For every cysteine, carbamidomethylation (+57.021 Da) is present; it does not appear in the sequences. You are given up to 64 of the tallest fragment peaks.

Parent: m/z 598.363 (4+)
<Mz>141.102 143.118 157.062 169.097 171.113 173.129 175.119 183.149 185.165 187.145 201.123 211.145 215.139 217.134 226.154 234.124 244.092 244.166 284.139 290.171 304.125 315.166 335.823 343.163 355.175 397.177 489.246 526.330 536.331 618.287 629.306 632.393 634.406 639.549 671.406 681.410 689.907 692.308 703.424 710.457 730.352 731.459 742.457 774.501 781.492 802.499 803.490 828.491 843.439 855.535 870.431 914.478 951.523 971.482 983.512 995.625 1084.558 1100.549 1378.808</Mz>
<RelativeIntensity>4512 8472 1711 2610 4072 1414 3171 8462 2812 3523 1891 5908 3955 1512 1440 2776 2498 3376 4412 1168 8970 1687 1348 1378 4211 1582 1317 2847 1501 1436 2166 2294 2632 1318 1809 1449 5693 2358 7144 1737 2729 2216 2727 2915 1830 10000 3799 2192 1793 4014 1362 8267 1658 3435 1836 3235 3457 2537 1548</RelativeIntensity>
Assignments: 141.10 = a2, 169.10 = b2, 226.15 = y2-18, 244.17 = y2, 526.33 = y5, 632.39 = b6, 634.41 = int(PRLPAV), 689.91 = y14^2, 703.42 = b7, 710.46 = y7, 774.50 = a8, 781.49 = y8, 802.50 = b8, 995.63 = y10, 1378.81 = y14
Assignment: APPRLPAVPLPSAQTLALAGPKPK (confidence 0.90)
Calculated mass: 2389.4209 Da
Intensity explained: 29%
Bonds covered: 10 of 23
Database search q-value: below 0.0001
From protein: Serine/threonine-protein kinase MRCK beta (CDC42BPB, E1BP72)
Position in protein: 1002-1025
Protein's organism: Bos taurus
Residues the ladder does not order: A1-P2, P3-P6, P9-L10, P11-Q14, T15-L16, L18-A19, G20-K22, P23-K24

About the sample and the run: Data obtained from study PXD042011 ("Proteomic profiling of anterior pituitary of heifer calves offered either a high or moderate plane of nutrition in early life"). The material is from Bos taurus. Sample details: material: anterior pituitary; time: 21 weeks of age. Protein digestion was performed with trypsin. Fragmentation by HCD; spectra measured on Q Exactive HF.